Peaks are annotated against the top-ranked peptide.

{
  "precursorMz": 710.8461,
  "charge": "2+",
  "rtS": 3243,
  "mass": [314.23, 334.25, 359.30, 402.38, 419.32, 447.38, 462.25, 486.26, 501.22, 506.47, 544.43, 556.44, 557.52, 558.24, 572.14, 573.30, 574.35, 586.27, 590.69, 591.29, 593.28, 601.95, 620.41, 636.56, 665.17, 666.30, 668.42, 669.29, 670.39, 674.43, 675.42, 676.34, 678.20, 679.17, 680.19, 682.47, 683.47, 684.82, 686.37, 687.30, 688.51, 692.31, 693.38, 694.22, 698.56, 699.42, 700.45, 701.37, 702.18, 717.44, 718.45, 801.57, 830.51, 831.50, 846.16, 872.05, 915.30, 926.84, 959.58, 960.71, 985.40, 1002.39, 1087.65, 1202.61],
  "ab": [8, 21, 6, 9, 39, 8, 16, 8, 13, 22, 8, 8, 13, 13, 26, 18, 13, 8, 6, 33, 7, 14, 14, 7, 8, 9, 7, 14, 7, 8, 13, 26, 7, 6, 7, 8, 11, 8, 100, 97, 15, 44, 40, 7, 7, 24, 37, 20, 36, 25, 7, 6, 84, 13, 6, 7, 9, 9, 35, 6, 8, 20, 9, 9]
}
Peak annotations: 334.25 is b3 | 359.30 is y6^2 | 419.32 is y3 | 462.25 is b4 | 506.47 is y4 | 544.43 is y9^2 | 591.29 is b5 | 601.95 is y10^2 | 620.41 is y5 | 686.37 is b6-H2O | 699.42 is y6-H2O | 700.45 is y6-NH3 | 701.37 is y6-NH3 isotope | 702.18 is parent-H2O^2 | 717.44 is y6 | 718.45 is y6 isotope | 801.57 is b7 | 830.51 is y7 | 831.50 is y7 isotope | 959.58 is y8 | 960.71 is y8 isotope | 985.40 is b9-NH3 | 1002.39 is b9 | 1087.65 is y9 | 1202.61 is y10
Likeliest peptide: FADQEIPNSPFR
Probability correct: 99%
Competing matches: none close
Theoretical neutral mass: 1419.6783 Da
Error: -0.4 ppm
Share of listed intensity explained: 53%
Bonds covered: 8 of 11
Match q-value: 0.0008
Precursor neutral mass: 1419.678 Da
Residues the ladder does not order: F1-A2, P10-R12

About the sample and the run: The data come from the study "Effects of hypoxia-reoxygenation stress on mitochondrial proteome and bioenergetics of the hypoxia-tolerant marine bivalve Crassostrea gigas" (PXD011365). Organism: Magallana gigas. The sample: material: gill mitochondria. Digestion: trypsin. Fragmentation mode: CID. Fragment masses are of low resolution, good to about 0.5 m/z.